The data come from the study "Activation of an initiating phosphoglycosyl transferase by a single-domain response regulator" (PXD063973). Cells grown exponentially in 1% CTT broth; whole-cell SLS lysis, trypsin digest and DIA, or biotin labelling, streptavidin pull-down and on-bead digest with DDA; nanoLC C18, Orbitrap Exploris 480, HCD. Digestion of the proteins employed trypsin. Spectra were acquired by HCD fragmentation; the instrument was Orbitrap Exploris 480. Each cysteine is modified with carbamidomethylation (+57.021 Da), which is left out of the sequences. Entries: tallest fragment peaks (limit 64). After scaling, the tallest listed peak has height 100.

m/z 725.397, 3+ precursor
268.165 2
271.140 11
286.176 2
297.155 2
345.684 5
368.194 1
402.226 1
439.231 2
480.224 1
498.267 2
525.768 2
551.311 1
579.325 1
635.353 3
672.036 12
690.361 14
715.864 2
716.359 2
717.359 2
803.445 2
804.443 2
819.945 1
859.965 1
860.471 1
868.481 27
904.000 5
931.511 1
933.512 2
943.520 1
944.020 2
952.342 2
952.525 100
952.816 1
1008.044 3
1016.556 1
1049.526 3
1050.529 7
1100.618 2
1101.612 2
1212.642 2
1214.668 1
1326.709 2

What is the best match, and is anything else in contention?
AAQPAPGVRPEPTVLPLSSMR
Estimated confidence: firm

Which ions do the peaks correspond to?
480.224 = y4; 297.155 = y5 2+; 690.361 = y6; 345.684 = y6 2+; 803.445 = y7; 402.226 = y7 2+; 1100.618 = y10; 1326.709 = y12; 868.481 = y16 2+; 904.000 = y17 2+; 952.525 = y18 2+; 635.353 = y18 3+; 1016.556 = y19 2+; 271.140 = b3; 368.194 = b4; 439.231 = b5; 859.965 = y16-NH3 2+; 943.520 = y18-H2O 2+; 944.020 = y18-NH3 2+; 1008.044 = y19-NH3 2+; 804.443 = y7 13C; 860.471 = y16-NH3 2+ 13C; 1101.612 = y10 13C